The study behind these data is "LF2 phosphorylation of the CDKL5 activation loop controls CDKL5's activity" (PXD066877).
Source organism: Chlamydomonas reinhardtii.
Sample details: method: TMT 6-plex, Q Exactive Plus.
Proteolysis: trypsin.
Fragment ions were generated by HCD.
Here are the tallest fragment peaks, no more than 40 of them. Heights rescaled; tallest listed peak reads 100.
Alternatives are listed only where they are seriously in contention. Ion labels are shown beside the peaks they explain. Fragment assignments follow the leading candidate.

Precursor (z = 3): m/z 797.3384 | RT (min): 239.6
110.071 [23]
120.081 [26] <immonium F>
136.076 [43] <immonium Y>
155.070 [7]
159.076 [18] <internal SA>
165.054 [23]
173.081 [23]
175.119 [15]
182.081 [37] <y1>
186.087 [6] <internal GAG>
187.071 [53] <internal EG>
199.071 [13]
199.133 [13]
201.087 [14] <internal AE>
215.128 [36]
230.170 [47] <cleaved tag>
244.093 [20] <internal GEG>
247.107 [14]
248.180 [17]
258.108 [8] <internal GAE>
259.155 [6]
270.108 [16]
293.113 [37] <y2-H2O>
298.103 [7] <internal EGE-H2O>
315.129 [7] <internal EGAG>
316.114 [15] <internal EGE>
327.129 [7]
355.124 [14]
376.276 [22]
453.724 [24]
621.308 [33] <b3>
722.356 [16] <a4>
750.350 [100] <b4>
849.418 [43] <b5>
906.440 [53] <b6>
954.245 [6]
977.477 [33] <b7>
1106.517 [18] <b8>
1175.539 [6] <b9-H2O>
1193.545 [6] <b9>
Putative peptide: (tmt)-DFEEVGAESAEGAGEGEGEEY
Confidence: 90%
Chemical formula: C97[13C]4H145N22[15N]O44 | Theoretical neutral mass: 2388.9920 Da | Precursor mass error: +0.6 ppm | Intensity explained: 70% | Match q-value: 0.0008 | Measured neutral mass: 2388.993 Da | Order not shown by the fragments: D1-E3, A10-E20